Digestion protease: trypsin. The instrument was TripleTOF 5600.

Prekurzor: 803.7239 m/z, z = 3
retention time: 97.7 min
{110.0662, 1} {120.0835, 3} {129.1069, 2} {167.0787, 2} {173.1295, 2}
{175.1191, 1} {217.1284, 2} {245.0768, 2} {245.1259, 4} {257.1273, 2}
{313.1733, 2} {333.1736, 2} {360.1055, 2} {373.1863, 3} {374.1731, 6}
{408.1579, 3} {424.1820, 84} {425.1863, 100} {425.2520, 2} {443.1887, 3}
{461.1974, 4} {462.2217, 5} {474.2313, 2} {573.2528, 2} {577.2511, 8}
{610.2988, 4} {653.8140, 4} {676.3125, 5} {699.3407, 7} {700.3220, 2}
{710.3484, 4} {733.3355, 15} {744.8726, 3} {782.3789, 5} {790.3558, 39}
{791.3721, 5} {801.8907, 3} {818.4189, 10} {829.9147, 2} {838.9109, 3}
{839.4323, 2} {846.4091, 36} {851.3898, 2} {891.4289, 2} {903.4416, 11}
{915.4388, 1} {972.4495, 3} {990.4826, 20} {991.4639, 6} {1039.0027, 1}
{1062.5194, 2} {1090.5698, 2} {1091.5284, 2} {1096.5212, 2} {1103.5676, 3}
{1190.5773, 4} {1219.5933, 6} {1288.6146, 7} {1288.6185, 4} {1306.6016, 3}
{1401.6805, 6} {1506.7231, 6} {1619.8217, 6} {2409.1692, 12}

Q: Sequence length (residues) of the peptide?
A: Length: 23 residues.

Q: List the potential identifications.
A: {"TDRAPSAFPFESISLGGADEDVK": "99%"}

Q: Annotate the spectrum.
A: y6 (676.3125), y7 (733.3355), y8 (790.3558), y9 (903.4416), y10 (990.4826), y11 (1103.5676), y12 (1190.5773), y15^2+ (782.3789), y17^2+ (891.4289), b3 (373.1863), b7 (699.3407), b8 (846.4091), b11 (1219.5933), b11^2+ (610.2988), b12 (1306.6016), b12^2+ (653.8140), b13^2+ (710.3484), b14 (1506.7231), b15 (1619.8217), b16^2+ (838.9109), y10-H2O (972.4495), b12-H2O (1288.6146), b13-H2O (1401.6805), b14-H2O^2+ (744.8726), b15-NH3^2+ (801.8907), b16-H2O^2+ (829.9147), a8 (818.4189), parent (2409.1692), int(DE) (245.0768), int(FP) (245.1259), int(DED) (360.1055), int(PFE) (374.1731), imm(F) (120.0835)

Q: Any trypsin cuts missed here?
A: Missed sites: 1, after R3.

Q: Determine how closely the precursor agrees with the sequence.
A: Taking 803.7238 as the calculated m/z, the error equals +0.1 ppm.